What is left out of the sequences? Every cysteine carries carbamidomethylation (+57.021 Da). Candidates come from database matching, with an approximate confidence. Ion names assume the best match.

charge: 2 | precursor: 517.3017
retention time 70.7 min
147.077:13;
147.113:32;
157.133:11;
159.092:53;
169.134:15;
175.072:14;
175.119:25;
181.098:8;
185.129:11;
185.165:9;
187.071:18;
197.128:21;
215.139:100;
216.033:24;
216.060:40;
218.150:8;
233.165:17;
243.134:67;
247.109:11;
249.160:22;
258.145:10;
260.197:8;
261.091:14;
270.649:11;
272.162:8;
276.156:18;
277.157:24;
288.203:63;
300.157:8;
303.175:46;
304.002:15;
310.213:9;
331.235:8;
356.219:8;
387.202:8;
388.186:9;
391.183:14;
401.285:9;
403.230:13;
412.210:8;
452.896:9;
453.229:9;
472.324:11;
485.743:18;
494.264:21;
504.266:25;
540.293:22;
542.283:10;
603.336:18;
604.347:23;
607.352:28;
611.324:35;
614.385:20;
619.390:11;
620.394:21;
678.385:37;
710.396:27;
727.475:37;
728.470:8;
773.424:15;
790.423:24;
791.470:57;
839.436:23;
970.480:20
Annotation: y1 at 147.113; y2 at 260.197; y4 at 494.264; y5 at 607.352; y6 at 678.385; y7 at 791.470; b2 at 243.134; b3 at 356.219; y6-CH4SO at 614.385; y7-CH4SO at 727.475; a2 at 215.139; int(ALS) at 272.162
Best candidate: LELALSM[Oxidation]IK (99%)
PTMs: oxidation on M7 | Formula: C46H84N10O14S | Mass error: -0.1 ppm | Explained intensity: 31% | Bonds covered: 6 of 8 | From protein: Phosphodiesterase 4D interacting protein (PDE4DIP, A0A3Q1LKW4) | Species: Bos taurus | Observed mass: 1032.589 Da
Likely also present: SSQYLMEVAHDLR, 3+, precursor 516.92. Ions: b2 at 175.072; y1 at 175.119; y2 at 288.203; y3 at 403.230; y4 at 540.293; y5 at 611.324; y6 at 710.396; y7 at 839.436; y8 at 970.480

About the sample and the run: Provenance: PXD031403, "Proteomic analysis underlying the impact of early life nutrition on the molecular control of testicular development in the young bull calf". Organism(s): Bos taurus. Recorded for this sample: material: testes parenchyma. The proteins were cleaved with trypsin. The mass spectrometer used was Q Exactive, with HCD as the fragmentation method.